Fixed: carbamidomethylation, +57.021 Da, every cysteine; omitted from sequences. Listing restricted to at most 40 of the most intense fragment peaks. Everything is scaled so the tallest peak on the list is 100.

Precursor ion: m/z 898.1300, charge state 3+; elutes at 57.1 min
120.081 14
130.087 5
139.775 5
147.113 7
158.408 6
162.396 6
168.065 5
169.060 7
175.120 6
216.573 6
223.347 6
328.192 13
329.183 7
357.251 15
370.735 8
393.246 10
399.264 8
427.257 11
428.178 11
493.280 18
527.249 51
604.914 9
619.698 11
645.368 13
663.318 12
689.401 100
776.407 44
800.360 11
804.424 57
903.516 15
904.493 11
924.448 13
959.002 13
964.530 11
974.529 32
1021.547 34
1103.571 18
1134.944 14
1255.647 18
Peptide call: VIDVFAMPQSGTGVSVEAVDPVFQAK isolated at M+1
Match confidence: probable
Modified residues: none | Monoisotopic mass: 2690.3626 Da | Explained intensity: 53% | Backbone bonds with an ion: 10 of 25 | From protein: 26S proteasome non-ATPase regulatory subunit 14 (PSMD14, O00487) | Residues: 69-94 | Taxon: Homo sapiens | Residues the ladder does not order: V1-D3, F5-A6, P8-V16, A18-V19, P21-V22, F23-A25
Assignments:
- imm F, 120.081
- y1-NH3+, 130.087
- y1+, 147.113
- b3+, 328.192
- y3-NH3+, 329.183
- a4+, 399.264
- b4+, 427.257
- y4+, 493.280
- b6+, 645.368
- y6+, 689.401
- b7+, 776.407
- y7+, 804.424
- y9+, 974.529
- y10+, 1103.571

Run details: Species of origin: Homo sapiens. Digestion: trypsin. The technique used to fragment the peptides was HCD.